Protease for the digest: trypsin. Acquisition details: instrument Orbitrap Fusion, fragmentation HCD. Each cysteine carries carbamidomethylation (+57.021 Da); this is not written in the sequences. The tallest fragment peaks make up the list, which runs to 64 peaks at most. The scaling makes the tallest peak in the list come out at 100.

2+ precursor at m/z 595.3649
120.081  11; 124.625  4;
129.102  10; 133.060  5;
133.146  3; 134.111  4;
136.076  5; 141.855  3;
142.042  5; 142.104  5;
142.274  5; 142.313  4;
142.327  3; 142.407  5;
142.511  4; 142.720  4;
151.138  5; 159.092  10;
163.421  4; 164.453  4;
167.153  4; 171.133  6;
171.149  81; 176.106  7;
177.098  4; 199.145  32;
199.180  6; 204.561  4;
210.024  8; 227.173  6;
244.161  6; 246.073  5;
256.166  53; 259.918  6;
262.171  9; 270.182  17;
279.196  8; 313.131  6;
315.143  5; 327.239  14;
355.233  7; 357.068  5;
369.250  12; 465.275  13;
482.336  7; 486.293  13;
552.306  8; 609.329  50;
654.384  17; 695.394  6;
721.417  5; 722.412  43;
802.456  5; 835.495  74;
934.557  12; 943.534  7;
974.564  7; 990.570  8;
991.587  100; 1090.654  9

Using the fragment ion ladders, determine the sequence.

The precursor m/z of 595.3649 at charge 2+ translates to a neutral mass of 1188.715 Da.

y ladder, starting at 19.018 for water plus a proton, read from the C-terminus:
y1 151.138: +132.120 = K(+4.03)
y2 279.196: +128.058 = Q
y3 465.275: +186.079 = W
y4 552.306: +87.031 = S
y5 609.329: +57.023 = G
y6 722.412: +113.083 = L/I
y7 835.495: +113.083 = L/I
y8 934.557: +99.062 = V
y9 991.587: +57.030 = G
y10 1090.654: +99.067 = V
The whole peptide (MH+) lies 99.07 above the last y ion, matching V

b series, reading in from the N-terminus, initial value a proton (1.007):
b2 199.145: +198.138 = tentatively V + V
b3 256.166: +57.021 = G
b4 355.233: +99.067 = V

Result: VVGVLLGSWQK[Label:2H(4)], 1188.717 Da (calculated). Note that the steps do not separate L from I.

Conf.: 99%
Ion assignments: 134.111 y1-NH3 | 151.138 y1 | 159.092 imm W | 171.149 a2 | 199.145 b2 | 199.180 internal LL-CO | 227.173 internal LL | 256.166 b3 | 262.171 y2-NH3 | 270.182 internal GVL | 279.196 y2 | 315.143 internal WQ | 327.239 a4 | 355.233 b4 | 369.250 internal VGVL | 465.275 y3 | 552.306 y4 | 609.329 y5 | 722.412 y6 | 835.495 y7 | 934.557 y8 | 974.564 y9-NH3 | 991.587 y9 | 1090.654 y10